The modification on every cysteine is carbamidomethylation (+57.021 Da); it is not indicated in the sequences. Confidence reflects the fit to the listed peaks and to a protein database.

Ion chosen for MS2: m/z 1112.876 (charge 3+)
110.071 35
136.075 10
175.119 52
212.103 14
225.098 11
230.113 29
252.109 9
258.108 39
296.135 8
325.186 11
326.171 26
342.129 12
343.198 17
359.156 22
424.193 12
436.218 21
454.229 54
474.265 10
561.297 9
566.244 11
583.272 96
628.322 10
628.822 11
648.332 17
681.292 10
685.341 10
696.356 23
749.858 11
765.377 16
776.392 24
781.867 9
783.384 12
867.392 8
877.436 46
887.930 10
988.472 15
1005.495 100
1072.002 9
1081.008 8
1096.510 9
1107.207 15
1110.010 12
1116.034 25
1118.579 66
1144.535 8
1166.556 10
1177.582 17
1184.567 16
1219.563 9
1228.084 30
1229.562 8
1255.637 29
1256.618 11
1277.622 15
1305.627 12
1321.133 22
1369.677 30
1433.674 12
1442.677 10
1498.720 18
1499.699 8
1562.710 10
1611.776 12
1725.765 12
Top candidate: [Gln->pyro-Glu]-QLTQELSVSHAQQEYLENHIQTQSSALDR
Posterior probability: 99%
Other candidates: none
Mods: cyclisation to pyroglutamate on the N-terminus; Chemical formula: C141H222N42O52; Intensity explained: 89%; Bond coverage: 22 of 28; Neutral mass: 3335.606 Da; Order taken from the database: Q1-T3, Q13-E14, Y15-L16, A26-D28
Annotation: 1005.495 [y(9)], 583.272 [b(5)], 1118.579 [y(10)], 454.229 [b(4)], 175.119 [y(1)], 877.436 [y(8)], 258.108 [QE internal], 110.071 [imm. H], 1228.084 [y(21)²⁺], 1369.677 [y(12)], 1255.637 [y(11)], 230.113 [TQ internal], 326.171 [b(3)], 1116.034 [y(19)²⁺], 776.392 [y(7)], 696.356 [b(6)], 359.156 [TQE internal], 1321.133 [y(23)²⁺], 436.218 [b(4)-H2O], 1498.720 [y(13)], 648.332 [y(6)], 343.198 [LTQ internal], 1177.582 [b(11)], 1184.567 [y(20)²⁺], 765.377 [b(7)-H2O], 988.472 [y(9)-NH3], 1277.622 [y(22)²⁺], 1107.207 [parent-NH3³⁺], 212.103 [TQ-H2O internal], 1305.627 [b(12)], 424.193 [SHAQ internal], 1110.010 [b(19)²⁺], 783.384 [b(7)], 325.186 [LTQ-H2O internal], 225.098 [SH internal], 566.244 [b(5)-NH3], 749.858 [y(13)²⁺], 628.822 [y(11)²⁺ 13C], 474.265 [y(4)], 887.930 [y(15)²⁺], 136.075 [imm. Y], 628.322 [y(11)²⁺], 1166.556 [b(20)²⁺], 685.341 [y(12)²⁺], 1219.563 [y(21)-NH3²⁺], 1072.002 [y(18)-NH3²⁺], 252.109 [NH internal], 781.867 [b(14)²⁺], 561.297 [y(5)], 296.135 [SHA internal]

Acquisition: Taxon: Homo sapiens. Recorded for this sample: clinical group: histologically normal; time: adult; material: urinary bladder; extract: basic reversed-phase peptide fractionation; method: basic reversed-phase fractionation, LTQ Orbitrap Elite; fraction: 09. Digestion enzyme: trypsin. Fragmentation method: HCD.